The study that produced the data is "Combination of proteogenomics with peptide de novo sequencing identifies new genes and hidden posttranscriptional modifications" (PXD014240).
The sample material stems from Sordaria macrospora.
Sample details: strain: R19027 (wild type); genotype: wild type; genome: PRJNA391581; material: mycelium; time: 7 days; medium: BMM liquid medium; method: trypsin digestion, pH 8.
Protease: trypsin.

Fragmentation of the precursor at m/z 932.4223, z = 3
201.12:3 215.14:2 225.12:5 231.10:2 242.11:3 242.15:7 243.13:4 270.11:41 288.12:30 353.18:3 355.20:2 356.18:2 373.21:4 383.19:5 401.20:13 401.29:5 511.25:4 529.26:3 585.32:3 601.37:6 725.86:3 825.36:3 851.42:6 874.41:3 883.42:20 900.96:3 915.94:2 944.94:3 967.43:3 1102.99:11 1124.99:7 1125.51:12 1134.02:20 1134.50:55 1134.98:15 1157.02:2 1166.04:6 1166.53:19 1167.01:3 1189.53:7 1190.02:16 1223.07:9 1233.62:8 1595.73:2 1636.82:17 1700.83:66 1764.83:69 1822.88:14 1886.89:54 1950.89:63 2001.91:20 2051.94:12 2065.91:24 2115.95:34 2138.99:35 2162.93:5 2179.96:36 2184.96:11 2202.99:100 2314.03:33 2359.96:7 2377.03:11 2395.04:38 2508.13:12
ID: GTELQSNDGEPAM[Oxidation]TDREAM[Oxidation]EAELIR
Conf.: 90%
Precursor error: +2.3 ppm
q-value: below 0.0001
Taxon: Sordaria macrospora
Observed mass: 2794.245 Da
Stretches of unproven order: G1-E3, G9-E10, P11-D15, R16-E20, A21-E22, L23-R25
Peaks accounted for: {"int EL-CO": 215.14, "int EL-H2O": 225.12, "int TE": 231.10, "int LQ": 242.15, "int EL": 243.13, "b(3)-H2O": 270.11, "b(3)": 288.12, "a(4)": 373.21, "b(4)-H2O": 383.19, "b(4)": 401.20, "y(3)": 401.29, "b(5)-H2O": 511.25, "b(5)": 529.26, "y(5)": 601.37, "y(15)-NH3++": 874.41, "y(17)-NH3++": 967.43, "y(20)-H2O++": 1124.99, "y(10)": 1233.62, "y(15)-CH4SO": 1700.83, "y(15)": 1764.83, "y(17)-CH4SO": 1886.89, "y(17)": 1950.89, "y(18)-CH4SO": 2001.91, "y(18)": 2065.91, "y(19)-CH4SO": 2115.95, "y(19)-NH3": 2162.93, "y(19)": 2179.96, "y(20)-CH4SO": 2202.99, "y(21)-H2O": 2377.03, "y(21)": 2395.04, "y(22)": 2508.13}